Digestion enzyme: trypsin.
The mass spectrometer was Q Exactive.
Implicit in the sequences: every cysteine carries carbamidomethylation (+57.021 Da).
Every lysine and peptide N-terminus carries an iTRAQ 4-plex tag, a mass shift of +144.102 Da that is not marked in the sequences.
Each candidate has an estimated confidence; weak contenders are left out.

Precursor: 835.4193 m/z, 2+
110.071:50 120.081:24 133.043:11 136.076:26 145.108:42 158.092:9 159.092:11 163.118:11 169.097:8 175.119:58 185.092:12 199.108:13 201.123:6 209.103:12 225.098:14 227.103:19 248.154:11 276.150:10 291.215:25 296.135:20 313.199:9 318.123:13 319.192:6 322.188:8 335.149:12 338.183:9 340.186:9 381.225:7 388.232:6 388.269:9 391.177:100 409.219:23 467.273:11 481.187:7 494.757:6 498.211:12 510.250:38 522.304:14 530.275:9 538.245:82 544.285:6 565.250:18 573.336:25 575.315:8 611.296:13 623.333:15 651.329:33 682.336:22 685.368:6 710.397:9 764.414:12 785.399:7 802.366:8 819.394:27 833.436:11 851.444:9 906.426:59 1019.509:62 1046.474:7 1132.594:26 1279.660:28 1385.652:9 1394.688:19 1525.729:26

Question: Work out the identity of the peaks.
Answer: 175.12 is y(1) +R, 335.15 is y(2) +C, 498.21 is y(3) +Y, 611.30 is y(4) +L, 682.34 is y(5) +A, 819.39 is y(6) +H, 906.43 is y(7) +S, 1019.51 is y(8) +L, 1132.59 is y(9) +I, 1279.66 is y(10) +F, 1394.69 is y(11) +D, 276.15 is b(1) +M, 391.18 is b(2) +D, 538.25 is b(3) +F, 651.33 is b(4) +I, 764.41 is b(5) +L, 851.44 is b(6) +S, 494.76 is b(7)²⁺ +H, 530.28 is b(8)²⁺ +A, 158.09 is y(1)-NH3, 318.12 is y(2)-NH3, 481.19 is y(3)-NH3, 802.37 is y(6)-NH3, 833.44 is b(6)-H2O, 248.15 is a(1), 623.33 is a(4), 201.12 is int. LS, 209.10 is int. HA, 225.10 is int. SH, 296.14 is int. SHA, 322.19 is int. HAL, 338.18 is int. LSH, 409.22 is int. LSHA, 110.07 is Imm-H, 120.08 is Imm-F, 133.04 is Imm-C(cam), 136.08 is Imm-Y, 145.11 is cleaved tag

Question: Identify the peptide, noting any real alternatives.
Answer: MDFILSHALYCR
Reliability: very strong, 99%

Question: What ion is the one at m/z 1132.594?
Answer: m/z 1132.594: y(9), the last 9 residues (ILSHALYCR), charge 1+.